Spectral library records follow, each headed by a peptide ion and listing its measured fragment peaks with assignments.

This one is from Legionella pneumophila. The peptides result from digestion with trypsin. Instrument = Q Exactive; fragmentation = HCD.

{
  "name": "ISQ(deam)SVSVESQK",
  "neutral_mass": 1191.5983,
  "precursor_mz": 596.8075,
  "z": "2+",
  "mz": [102.055,120.081,129.102,147.113,166.086,173.129,183.113,187.108,199.071,201.123,203.118,217.082,226.082,242.150,246.127,247.111,286.103,302.362,304.114,312.155,362.203,376.706,385.172,399.188,491.246,590.315,655.352,677.347,752.405,776.415,833.375,853.454,863.448,920.427,946.460,952.519,974.478,992.490,1061.510,1079.522],
  "int": [18,9,13,16,19,50,28,19,15,46,9,20,9,24,11,15,12,20,12,20,36,12,19,10,31,18,10,100,68,39,14,24,71,11,19,9,12,44,9,71],
  "assignment": ["imm E","","y1-H2O","y1","","a2","b2-H2O","SV internal","SQ(deam)-H2O internal","b2","","SQ(deam) internal","","","","","SQ(deam)S-H2O internal","","SQ(deam)S internal","b3-H2O","y3","","","b4-H2O","y4","y5","","y6","","y7","","","y8","","","","y9-H2O","y9","y10-H2O","y10"]
}
Confidence in the match: 99%

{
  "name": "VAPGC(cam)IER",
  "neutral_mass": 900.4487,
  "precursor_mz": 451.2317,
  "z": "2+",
  "mz": [102.055,110.072,120.081,127.087,129.102,130.086,136.076,143.118,147.113,155.081,158.092,171.113,175.119,185.165,201.123,207.113,213.140,213.160,217.097,235.108,302.361,304.161,315.112,341.680,366.179,377.193,401.697,417.245,430.241,442.236,552.277,577.276,585.300,634.298,644.373,649.295,666.322,667.302,731.351,802.388],
  "int": [5,6,6,5,13,5,32,30,7,13,4,20,22,7,4,31,18,4,4,4,12,5,5,6,100,4,4,7,15,5,4,17,5,57,4,4,10,6,65,4],
  "assignment": ["imm E","","","PG-CO internal","","","","a2","","PG internal","y1-NH3","b2","y1","","","","","","","","","y2","PGC(cam) internal","","y6++","","y7++","y3","","","","y4","","y5","","","","","y6","y7"]
}
Confidence in the match: 99%